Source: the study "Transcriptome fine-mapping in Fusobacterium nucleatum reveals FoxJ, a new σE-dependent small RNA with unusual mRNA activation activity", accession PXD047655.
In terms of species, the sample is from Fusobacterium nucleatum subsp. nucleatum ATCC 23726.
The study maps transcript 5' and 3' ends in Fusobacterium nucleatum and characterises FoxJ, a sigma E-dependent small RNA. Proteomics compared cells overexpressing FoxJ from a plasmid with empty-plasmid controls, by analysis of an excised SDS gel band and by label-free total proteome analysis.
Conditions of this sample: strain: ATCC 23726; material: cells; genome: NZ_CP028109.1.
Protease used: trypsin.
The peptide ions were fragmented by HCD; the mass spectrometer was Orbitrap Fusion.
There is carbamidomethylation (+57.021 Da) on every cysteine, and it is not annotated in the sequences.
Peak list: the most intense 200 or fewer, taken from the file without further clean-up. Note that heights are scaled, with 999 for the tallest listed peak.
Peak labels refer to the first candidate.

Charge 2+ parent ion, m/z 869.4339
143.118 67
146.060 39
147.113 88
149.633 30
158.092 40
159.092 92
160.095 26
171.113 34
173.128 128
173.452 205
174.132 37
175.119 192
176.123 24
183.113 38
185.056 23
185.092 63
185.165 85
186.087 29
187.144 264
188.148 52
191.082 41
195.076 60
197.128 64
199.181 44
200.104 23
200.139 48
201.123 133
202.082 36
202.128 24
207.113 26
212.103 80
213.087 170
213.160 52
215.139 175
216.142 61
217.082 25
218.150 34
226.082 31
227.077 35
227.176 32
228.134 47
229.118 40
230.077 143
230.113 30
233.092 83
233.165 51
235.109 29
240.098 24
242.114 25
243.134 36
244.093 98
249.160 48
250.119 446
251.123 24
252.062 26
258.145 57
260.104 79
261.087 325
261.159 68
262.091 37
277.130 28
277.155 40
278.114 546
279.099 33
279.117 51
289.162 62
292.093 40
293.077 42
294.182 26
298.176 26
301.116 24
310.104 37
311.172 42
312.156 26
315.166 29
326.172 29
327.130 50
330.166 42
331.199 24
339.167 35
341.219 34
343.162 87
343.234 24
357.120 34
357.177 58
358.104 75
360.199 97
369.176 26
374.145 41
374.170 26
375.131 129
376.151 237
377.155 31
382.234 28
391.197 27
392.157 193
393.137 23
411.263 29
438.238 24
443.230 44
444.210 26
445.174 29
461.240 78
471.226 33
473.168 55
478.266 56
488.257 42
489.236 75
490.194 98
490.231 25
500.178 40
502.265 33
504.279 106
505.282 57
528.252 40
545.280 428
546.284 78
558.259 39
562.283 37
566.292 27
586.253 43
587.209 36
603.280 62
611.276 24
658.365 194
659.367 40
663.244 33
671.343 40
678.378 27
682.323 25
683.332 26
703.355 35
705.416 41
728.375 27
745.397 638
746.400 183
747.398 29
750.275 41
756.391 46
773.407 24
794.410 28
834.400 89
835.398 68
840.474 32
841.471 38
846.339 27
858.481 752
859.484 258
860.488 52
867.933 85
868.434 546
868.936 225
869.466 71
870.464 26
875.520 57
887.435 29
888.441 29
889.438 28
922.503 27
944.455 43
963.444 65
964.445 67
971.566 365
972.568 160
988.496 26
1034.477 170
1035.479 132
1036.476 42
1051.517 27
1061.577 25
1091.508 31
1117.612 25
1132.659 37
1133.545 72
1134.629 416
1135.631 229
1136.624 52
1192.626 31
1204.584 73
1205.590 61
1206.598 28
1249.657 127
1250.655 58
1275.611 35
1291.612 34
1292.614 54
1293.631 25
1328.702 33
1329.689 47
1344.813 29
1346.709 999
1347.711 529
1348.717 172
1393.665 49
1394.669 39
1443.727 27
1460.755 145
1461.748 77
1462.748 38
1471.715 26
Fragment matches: y1 +R 175.12, y3 +GG 289.16, y4 +A 360.20, y5 +Q 488.26, y6 +G 545.28, y7 +I 658.37, y8 +S 745.40, y9 +L 858.48, y10 +I 971.57, y11 +Y 1134.63, y12 +D 1249.66, y13 +P 1346.71, y14 +N 1460.76, b2 +NY 278.11, b3 +N 392.16, y1-NH3 158.09, y6-NH3 528.25, y8-NH3 728.38, y9-H2O 840.47, y11-NH3 1117.61, y13-H2O 1328.70, y13-NH3 1329.69, y14-NH3 1443.73, b2-H2O 260.10, b2-NH3 261.09, b3-H2O 374.15, b3-NH3 375.13, b5-NH3 587.21, b6-NH3 750.28, a2 250.12, IG-CO internal 143.12, IG internal 171.11, LS-CO internal 173.13, LS-H2O internal 183.11, PD-CO internal 185.09, GQ internal 186.09, IL-CO internal 199.18, QA internal 200.10, LS internal 201.12, NP internal 212.10, PD internal 213.09, IL internal 227.18, YI-CO internal 249.16, SIG internal 258.15, YI internal 277.16, DY internal 279.10, NPD internal 327.13, PDY internal 376.15, PDYI internal 489.24, YNPD internal 490.19, LS-CO internal M+1 174.13, y1 M+1 176.12, LS internal M+1 202.13, a2 M+1 251.12, b2-NH3 M+1 262.09, b2 M+1 279.12, PDY internal M+1 377.16, y6 M+1 546.28, y7 M+1 659.37, y8 M+1 746.40, y8 M+2 747.40, y9 M+1 859.48, y9 M+2 860.49, y10 M+1 972.57, y11 M+1 1135.63, y12 M+1 1250.66, y13 M+1 1347.71, y13 M+2 1348.72, y14 M+1 1461.75, y14 M+2 1462.75
Likeliest peptide: NYNPDYILSIGQAGGR 0.99
Precursor error: +2.9 ppm | Share of listed intensity explained: 59% | Backbone bonds with an ion: 13 of 15 | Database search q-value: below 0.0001 | Protein: Pyrrolidone-carboxylate peptidase (pcp, D5RFM0) | Protein positions: 58-73 | Taxon: Fusobacterium nucleatum | Observed mass: 1736.853 Da | Stretches of unproven order: N1-Y2